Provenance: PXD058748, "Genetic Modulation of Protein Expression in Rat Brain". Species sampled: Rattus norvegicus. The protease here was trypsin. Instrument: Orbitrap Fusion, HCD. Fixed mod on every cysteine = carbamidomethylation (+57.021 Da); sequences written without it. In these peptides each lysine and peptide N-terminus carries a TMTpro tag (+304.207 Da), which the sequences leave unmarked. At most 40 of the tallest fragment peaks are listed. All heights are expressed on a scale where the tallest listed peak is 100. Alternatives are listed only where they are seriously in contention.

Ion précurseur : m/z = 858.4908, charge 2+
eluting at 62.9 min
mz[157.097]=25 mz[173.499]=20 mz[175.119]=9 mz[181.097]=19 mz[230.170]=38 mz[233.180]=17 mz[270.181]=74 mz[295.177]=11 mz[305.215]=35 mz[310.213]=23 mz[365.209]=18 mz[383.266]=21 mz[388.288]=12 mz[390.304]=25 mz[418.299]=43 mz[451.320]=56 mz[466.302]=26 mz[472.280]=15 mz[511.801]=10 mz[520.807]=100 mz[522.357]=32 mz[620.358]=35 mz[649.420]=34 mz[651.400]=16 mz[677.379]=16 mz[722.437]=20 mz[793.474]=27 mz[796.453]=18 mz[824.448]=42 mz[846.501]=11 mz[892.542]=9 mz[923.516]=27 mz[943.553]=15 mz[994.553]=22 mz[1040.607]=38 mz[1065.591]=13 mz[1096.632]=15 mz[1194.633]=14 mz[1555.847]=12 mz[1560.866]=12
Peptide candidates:
1) LSDGFVAAEAK (prob. 0.99)
Modified residues: only the fixed ones
Molecular formula: C65[13C]14H128N14[15N]4O23
Bonds covered: 9 of 10
Marked peaks:
* 305.22 = intact tag
* 390.30 = a(1)
* 418.30 = b(1)
* 451.32 = y(1)
* 511.80 = y(7)-NH3^2
* 522.36 = y(2)
* 620.36 = b(3)
* 651.40 = y(3)
* 677.38 = b(4)
* 722.44 = y(4)
* 793.47 = y(5)
* 796.45 = a(5)
* 824.45 = b(5)
* 892.54 = y(6)
* 923.52 = b(6)
* 994.55 = b(7)
* 1065.59 = b(8)
* 1096.63 = y(8)
* 1194.63 = b(9)